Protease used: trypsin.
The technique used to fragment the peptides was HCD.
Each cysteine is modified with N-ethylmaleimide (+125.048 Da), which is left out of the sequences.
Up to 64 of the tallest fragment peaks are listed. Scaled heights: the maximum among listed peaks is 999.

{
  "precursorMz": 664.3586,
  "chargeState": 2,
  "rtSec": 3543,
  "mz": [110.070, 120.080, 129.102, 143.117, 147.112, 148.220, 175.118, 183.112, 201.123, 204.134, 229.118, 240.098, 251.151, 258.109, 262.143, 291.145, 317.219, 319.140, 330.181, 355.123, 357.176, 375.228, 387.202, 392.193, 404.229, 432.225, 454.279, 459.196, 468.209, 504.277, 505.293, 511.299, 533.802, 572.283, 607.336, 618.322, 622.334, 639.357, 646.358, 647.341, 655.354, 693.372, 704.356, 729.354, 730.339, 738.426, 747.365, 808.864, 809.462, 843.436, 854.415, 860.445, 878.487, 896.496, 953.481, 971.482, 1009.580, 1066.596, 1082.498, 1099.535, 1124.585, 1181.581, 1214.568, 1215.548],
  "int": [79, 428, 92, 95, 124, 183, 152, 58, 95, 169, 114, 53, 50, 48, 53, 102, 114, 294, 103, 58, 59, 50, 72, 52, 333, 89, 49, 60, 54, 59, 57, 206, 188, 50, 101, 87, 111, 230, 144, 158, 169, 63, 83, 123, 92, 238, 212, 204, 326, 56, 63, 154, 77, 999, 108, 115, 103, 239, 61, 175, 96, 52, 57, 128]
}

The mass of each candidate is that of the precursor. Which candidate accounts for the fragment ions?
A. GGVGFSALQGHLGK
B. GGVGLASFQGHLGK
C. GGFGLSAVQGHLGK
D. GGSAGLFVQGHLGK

C

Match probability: 99%
Peak annotations:
ion	m/z
y9	896.50
F immonium	120.08
a5	404.23
y8	809.46
b4	319.14
y11	1066.60
y7	738.43
y6	639.36
y5	511.30
y11 2+	533.80
y2	204.13
precursor-H2O 2+	655.35
y1	147.11
y3	317.22
y6-NH3	622.33
y10	1009.58
a4	291.15
y12 2+	607.34
b12	1124.59
int. LS	201.12
y1-H2O	129.10
b5	432.23
H immonium	110.07
y9-H2O	878.49
int. LS-H2O	183.11
y10 2+	505.29
int. HL	251.15
b7-H2O	572.28
y4	454.28